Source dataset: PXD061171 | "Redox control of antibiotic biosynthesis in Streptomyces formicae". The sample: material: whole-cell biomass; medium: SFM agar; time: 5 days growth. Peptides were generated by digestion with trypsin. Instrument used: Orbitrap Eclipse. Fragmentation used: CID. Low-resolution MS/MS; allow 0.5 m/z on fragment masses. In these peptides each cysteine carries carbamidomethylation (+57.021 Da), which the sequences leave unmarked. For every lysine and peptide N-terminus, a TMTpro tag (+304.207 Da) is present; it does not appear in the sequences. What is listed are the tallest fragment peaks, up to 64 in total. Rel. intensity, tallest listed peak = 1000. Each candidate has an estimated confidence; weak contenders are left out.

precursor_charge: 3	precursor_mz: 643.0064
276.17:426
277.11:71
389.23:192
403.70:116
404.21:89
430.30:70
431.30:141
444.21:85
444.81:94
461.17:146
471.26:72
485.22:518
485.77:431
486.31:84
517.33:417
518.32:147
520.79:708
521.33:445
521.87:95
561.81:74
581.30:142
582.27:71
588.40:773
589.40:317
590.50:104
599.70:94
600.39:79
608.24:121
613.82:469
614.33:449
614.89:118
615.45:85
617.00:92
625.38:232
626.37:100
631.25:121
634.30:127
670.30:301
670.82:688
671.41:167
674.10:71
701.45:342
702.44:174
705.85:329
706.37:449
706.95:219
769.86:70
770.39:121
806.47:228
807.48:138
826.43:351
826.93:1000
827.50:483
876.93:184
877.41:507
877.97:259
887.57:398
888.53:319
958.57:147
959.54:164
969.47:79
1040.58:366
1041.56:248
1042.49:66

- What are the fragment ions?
  m/z 276.17: y2
m/z 389.23: y3
m/z 444.21: y7++
m/z 517.33: y4
m/z 518.32: y4 isotope
m/z 520.79: b6++
m/z 561.81: y9++
m/z 581.30: b2
m/z 582.27: b2 isotope
m/z 588.40: y5
m/z 589.40: y5 isotope
m/z 613.82: b7++
m/z 625.38: y10++
m/z 670.82: b8++
m/z 674.10: y11++
m/z 701.45: y6
m/z 702.44: y6 isotope
m/z 705.85: b9++
m/z 769.86: b10++
m/z 806.47: b4
m/z 807.48: b4 isotope
m/z 826.43: b11++
m/z 877.41: b12++
m/z 887.57: y7
m/z 958.57: y8
m/z 969.47: b5
m/z 1040.58: b6
m/z 1041.56: b6 isotope

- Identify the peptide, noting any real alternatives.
  M(+15.99)EPQYAWLAQLTR
Match confidence: almost certain, 99%

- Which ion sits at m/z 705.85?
  m/z: 705.85 | Ion: b9++ | Description: the first 9 residues (MEPQYAWLA), charge 2+

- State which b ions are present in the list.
  b2, b4, b5, b6, b7, b8, b9, b10, b11 and b12.

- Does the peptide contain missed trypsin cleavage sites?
  No.

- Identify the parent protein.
  phosphoserine phosphatase (KY5_1405c, A0A291Q4J3), residues 175 to 187.